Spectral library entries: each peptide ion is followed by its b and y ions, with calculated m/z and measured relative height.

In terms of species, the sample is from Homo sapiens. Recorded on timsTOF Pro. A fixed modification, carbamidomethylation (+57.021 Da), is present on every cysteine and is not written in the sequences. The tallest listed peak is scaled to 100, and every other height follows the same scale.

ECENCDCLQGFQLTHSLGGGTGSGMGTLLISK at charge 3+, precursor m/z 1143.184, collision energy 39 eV
668.350 | 100 [y15^2+]
724.893 | 79 [y16^2+]
460.313 | 64 [y4]
1110.078 | 61 [y23^2+]
944.004 | 57 [y20^2+]
573.397 | 52 [y5]
1063.582 | 51 [y11]
419.123 | 49 [b3]
533.166 | 48 [b4]
1046.930 | 47 [b17^2+]
1006.560 | 44 [y10]
862.507 | 43 [y8]
1209.397 | 42 [b9]
1448.193 | 42 [y28^2+]
946.872 | 41 [b15^2+]
1174.107 | 40 [y24^2+]
990.388 | 38 [b16^2+]
1008.033 | 38 [y21^2+]
1541.162 | 38 [b29^2+]
674.445 | 35 [y6]
1164.629 | 35 [y12]
639.840 | 34 [y14^2+]
808.224 | 34 [b6]
693.197 | 33 [b5]
968.254 | 33 [b7]
836.938 | 31 [y18^2+]
1368.178 | 31 [y27^2+]
1335.694 | 26 [y15]
731.466 | 17 [y7]
1310.665 | 16 [y26^2+]
1081.338 | 6 [b8]

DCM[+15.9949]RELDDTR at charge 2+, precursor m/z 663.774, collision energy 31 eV
619.305 | 100 [y5]
391.194 | 84 [y3]
1051.382 | 64 [b8]
936.355 | 59 [b7]
276.167 | 48 [y2]

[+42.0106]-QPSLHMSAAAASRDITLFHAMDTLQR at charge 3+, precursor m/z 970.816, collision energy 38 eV
763.377 | 100 [y6]
965.451 | 86 [b9]
970.488 | 61 [b18^2+]
834.414 | 49 [y7]
971.473 | 34 [y8]
1074.536 | 31 [b20^2+]
723.382 | 24 [y12^2+]
973.499 | 14 [y17^2+]

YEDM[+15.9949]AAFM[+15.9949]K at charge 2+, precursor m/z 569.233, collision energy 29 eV
845.353 | 100 [y7]
294.148 | 92 [y2]
974.396 | 69 [y8]
408.140 | 65 [b3]
583.291 | 65 [y5]
441.217 | 64 [y3]
293.113 | 63 [b2]
555.176 | 62 [b4]
626.213 | 56 [b5]
730.326 | 49 [y6]
512.254 | 43 [y4]
844.318 | 43 [b7]
697.250 | 41 [b6]
991.354 | 23 [b8]

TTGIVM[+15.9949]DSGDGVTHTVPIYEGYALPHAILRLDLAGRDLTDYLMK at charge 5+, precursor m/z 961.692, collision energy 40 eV
203.103 | 100 [b2]
794.370 | 79 [b16^2+]
472.277 | 76 [b5]
391.237 | 70 [y3]
698.369 | 63 [y12^2+]
734.339 | 59 [b7]
260.124 | 58 [b3]
744.835 | 52 [b15^2+]
1045.491 | 50 [b20^2+]
1358.236 | 42 [y24^2+]
554.301 | 37 [y4]
619.312 | 34 [b6]
373.208 | 28 [b4]
1156.133 | 28 [y20^2+]
669.328 | 11 [y5]